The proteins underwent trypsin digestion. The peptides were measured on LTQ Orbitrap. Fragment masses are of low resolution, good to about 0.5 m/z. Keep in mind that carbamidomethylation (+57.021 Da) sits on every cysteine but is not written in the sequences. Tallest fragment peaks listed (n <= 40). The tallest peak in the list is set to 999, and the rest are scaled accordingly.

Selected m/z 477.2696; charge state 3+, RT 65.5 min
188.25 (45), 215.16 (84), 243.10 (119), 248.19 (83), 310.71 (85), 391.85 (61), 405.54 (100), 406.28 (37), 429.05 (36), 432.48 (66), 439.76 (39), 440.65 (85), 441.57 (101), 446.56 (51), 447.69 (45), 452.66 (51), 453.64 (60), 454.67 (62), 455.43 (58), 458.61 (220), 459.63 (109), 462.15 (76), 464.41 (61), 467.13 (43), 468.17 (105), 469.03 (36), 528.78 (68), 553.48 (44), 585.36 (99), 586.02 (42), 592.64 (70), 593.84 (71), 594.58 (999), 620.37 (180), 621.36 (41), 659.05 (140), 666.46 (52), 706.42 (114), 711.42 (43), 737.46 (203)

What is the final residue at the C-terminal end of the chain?
It is arginine (R).

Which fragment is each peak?
620.37 -> y6 | 310.71 -> y6²⁺ | 429.05 -> y8²⁺ | 528.78 -> y10²⁺ | 594.58 -> y11²⁺ | 659.05 -> y12²⁺ | 243.10 -> b2 | 711.42 -> b6 | 405.54 -> b7²⁺ | 585.36 -> y11-H2O²⁺ | 215.16 -> a2 | 621.36 -> y6 13C

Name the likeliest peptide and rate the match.
1. IEMVTHVPSALAR[+6.0201]: confident, 99%

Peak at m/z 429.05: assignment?
Ion: y8²⁺. m/z: 429.05. Corresponds to the last 8 residues (HVPSALAR), charge 2+.

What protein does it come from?
GPI transamidase component GPI16 (GPI16, P38875), residues 262 to 274.

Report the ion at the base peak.
The signal at m/z 594.58 corresponds to y11²⁺, namely the last 11 residues (MVTHVPSALAR), charge 2+.

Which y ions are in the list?
y6, y8, y10, y11 and y12.